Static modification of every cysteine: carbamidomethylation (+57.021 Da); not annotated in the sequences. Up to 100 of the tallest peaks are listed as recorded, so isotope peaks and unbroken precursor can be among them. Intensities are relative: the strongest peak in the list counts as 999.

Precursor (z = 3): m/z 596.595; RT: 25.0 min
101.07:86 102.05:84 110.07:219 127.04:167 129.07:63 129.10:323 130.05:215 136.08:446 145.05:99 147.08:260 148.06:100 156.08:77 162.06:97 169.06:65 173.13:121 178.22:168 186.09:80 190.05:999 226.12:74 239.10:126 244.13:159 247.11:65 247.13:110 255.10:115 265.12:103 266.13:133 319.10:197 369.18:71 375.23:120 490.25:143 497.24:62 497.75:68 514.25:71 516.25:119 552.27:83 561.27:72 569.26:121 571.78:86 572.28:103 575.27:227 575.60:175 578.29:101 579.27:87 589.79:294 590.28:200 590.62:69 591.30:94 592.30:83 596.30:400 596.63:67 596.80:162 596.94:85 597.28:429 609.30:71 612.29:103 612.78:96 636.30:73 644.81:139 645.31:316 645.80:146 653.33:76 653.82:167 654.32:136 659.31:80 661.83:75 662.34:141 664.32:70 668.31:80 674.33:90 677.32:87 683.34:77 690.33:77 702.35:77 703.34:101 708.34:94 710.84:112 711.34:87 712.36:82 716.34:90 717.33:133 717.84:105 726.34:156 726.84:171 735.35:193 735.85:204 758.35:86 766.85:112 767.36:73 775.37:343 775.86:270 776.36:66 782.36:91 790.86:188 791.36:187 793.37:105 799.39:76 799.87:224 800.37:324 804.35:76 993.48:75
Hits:
* [Acetyl]-M[Oxidation]EYQGQHGHATDKVE | firm
Molecular formula: C74H110N22O28S | Theoretical neutral mass: 1786.7581 Da | Share of listed intensity explained: 51% | Backbone bonds with an ion: 13 of 14 | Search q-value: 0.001 | Source protein: Predicted protein (LOC123452065, F2D383) | Position in protein: 1-15
Fragment matches: y1 148.06, y2 247.13, y3 375.23, y4 490.25, y5 591.30, y6 662.34, y7 799.39, y9 993.48, y9^2 497.24, y10^2 561.27, y11^2 589.79, y12^2 653.82, y13^2 735.35, y14^2 799.87, b1 190.05, b2 319.10, y1-18 130.05, y6-17 645.31, y7-17 782.36, y10-18^2 552.27, y12-18^2 644.81, y13-18^2 726.34, y13-17^2 726.84, y14-18^2 790.86, b2-64 255.10, a1 162.06, precursor-64^3 575.27, int(QG) 186.09, int(DK) 244.13, int(QH) 266.13, imm(Q) 101.07, imm(E) 102.05, imm(H) 110.07, imm(Y) 136.08, y9^2 isotope 497.75, precursor-64^3 isotope 575.60, y11^2 isotope 590.28, y12^2 isotope 654.32, y13^2 isotope 735.85, y14-18^2 isotope 791.36, y14^2 isotope 800.37

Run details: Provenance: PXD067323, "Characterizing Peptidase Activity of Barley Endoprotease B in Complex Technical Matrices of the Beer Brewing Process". Organisms in this study: Hordeum vulgare subsp. vulgare and Komagataella phaffii. Barley, malt, wort and beer extracts buffer-exchanged (10 kDa), incubated with r-HvEPB or water (42 °C, 24 h), heat-inactivated; <10 kDa peptidome permeate collected, dried; LC-MS/MS on Orbitrap Fusion Lumos. The peptides under study were measured in the absence of a protease digestion step. For these measurements the instrument was Orbitrap Fusion Lumos and fragmentation was done by HCD.